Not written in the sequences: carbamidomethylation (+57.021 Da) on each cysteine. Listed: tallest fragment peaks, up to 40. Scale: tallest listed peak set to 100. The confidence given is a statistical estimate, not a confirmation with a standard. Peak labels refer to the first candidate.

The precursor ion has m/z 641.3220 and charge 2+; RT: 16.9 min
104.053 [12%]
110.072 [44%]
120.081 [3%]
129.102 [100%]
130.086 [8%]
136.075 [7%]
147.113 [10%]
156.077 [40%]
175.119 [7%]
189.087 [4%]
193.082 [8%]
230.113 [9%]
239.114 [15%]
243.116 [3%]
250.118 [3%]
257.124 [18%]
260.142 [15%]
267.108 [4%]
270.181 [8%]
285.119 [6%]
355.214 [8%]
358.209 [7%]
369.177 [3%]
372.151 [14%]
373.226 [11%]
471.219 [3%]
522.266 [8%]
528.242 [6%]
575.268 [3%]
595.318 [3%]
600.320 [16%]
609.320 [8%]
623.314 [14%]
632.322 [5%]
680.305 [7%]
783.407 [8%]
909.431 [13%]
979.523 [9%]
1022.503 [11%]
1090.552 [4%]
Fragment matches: 193.082: y2; 680.305: y6; 909.431: y8; 1022.503: y9; 260.142: b2; 373.226: b3; 243.116: b2-NH3; 355.214: b3-H2O; 632.322: p-H2O^2; 104.053: imm(M)
Proposed peptide: MKLTQKEETSS
Certainty: highly likely, 90%
Formula: C52H92N14O21S | Precursor error: +1.0 ppm | Share of listed intensity explained: 19% | Taxon: Bacillus amyloliquefaciens | Precursor neutral mass: 1280.629 Da | Order not fixed by the main ion series: M1-K2, T4-Q5, K6-T9

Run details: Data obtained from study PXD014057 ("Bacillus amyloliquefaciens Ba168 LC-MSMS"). The analysed material came from Bacillus amyloliquefaciens. Digestion: trypsin. The experiment used Q Exactive as its mass spectrometer.